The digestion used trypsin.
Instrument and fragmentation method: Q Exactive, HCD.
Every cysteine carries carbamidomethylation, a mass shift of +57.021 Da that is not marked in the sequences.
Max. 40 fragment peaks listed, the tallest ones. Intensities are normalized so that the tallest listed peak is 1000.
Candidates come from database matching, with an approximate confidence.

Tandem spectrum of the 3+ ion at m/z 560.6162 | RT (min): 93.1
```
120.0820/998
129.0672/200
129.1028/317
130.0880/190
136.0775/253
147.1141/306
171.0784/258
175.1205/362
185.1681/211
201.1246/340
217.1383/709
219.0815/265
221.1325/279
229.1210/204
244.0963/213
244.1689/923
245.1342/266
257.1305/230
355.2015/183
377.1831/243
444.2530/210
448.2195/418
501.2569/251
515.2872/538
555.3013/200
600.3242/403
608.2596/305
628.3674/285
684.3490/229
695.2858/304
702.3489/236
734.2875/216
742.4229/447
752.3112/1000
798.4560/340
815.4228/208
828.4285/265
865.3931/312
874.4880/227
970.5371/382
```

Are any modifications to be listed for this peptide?
No modifications to list.

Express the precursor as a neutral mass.
Multiplying (m/z − 1.00728) by 3 gives a neutral mass of 1678.827 Da.

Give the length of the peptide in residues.
Residue count: 15.

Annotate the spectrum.
Imm-F 120.0820 | y_1 175.1205 | y_3 377.1831 | y_4 448.2195 | y_5 608.2596 | b_6-H2O 684.3490 | y_6 695.2858 | b_6 702.3489 | y_7-H2O 734.2875 | y_7 752.3112 | y_8 865.3931

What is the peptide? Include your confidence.
1. NPIETFLLGSCASDR | almost certain, 99%

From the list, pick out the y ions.
y1, y3, y4, y5, y6, y7 and y8.

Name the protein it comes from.
DDB1- and CUL4-associated factor 13 (DCAF13, Q9NV06), residues 205 to 219.